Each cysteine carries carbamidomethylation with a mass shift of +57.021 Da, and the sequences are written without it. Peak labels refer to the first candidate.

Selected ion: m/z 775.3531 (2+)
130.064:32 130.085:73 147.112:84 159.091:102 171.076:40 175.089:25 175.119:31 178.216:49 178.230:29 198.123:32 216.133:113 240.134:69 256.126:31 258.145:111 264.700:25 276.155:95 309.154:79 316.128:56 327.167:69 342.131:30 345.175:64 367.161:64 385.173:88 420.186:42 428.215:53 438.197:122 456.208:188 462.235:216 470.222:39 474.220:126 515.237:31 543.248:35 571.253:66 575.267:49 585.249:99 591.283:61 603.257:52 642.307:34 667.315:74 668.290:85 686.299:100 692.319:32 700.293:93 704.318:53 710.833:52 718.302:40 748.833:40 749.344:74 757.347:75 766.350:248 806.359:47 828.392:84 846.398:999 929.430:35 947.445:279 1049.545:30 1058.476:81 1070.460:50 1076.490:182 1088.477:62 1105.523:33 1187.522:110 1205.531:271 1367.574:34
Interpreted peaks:
147.112 y1 +K
276.155 y2 +E
462.235 y3 +W
591.283 y4 +E
692.319 y5 +T
749.344 y6 +G
846.398 y7 +P
947.445 y8 +T
1076.490 y9 +E
1205.531 y10 +E
667.315 y11++ +K
710.833 y12++ +S
345.175 b3 +ESK
474.220 b4 +E
603.257 b5 +E
704.318 b6 +T
1088.477 b10
130.085 y1-NH3
258.145 y2-H2O
828.392 y7-H2O
929.430 y8-H2O
1058.476 y9-H2O
1187.522 y10-H2O
327.167 b3-H2O
456.208 b4-H2O
585.249 b5-H2O
686.299 b6-H2O
1070.460 b10-H2O
575.267 a5
766.350 precursor-H2O++
198.123 internal-SK-H2O
216.133 internal-SK
316.128 internal-EW
385.173 internal-ETPG
571.253 internal-PGTEW
700.293 internal-PGTEWE
159.091 imm(W)
Candidates, best first:
* ESKEETPGTEWEK: 99%
Modified residues: none
Formula: C66H100N16O27
Precursor error: -1.8 ppm
Cleavages seen: 12 of 12
Observed mass: 1548.692 Da
Residues the ladder does not order: none

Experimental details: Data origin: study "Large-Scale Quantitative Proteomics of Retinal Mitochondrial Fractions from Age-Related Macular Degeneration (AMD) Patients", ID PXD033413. Taxon: Homo sapiens. Conditions of this sample: material: retinal pigment epithelium, organelle-enriched fraction; clinical group: early AMD (Minnesota Grading System stage 2). The protease here was trypsin. Mass spectrometer: Orbitrap Fusion Lumos.